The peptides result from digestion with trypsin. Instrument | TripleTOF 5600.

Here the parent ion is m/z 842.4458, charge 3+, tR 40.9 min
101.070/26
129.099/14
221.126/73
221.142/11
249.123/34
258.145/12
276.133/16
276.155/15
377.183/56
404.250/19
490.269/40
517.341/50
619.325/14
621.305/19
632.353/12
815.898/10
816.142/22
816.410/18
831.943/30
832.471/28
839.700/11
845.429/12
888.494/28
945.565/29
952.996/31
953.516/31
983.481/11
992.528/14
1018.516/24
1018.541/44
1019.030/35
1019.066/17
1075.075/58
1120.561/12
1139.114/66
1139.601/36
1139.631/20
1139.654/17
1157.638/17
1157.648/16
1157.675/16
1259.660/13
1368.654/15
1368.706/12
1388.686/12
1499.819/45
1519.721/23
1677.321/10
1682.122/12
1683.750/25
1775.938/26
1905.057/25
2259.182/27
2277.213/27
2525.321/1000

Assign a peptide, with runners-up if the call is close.
TFQLMELYGREPDLSLDIKEK
Posterior probability: 0.99
Alternatives: none in contention

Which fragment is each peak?
mz,ion
101.070,imm(Q)
221.126,a2
249.123,b2
258.145,y2-H2O
276.155,y2
377.183,b3
404.250,y3
490.269,b4
517.341,y4
621.305,b5
632.353,y5
831.943,y14^2+
832.471,y7
845.429,b7-H2O
888.494,y15^2+
945.565,y8
952.996,y16^2+
1018.516,y17^2+
1075.075,y18^2+
1139.114,y19^2+
1139.631,y10-H2O
1157.638,y10
1368.654,b11
1499.819,y13
1775.938,y15
2259.182,y19-H2O
2277.213,y19

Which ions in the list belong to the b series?
b2, b3, b4, b5 and b11.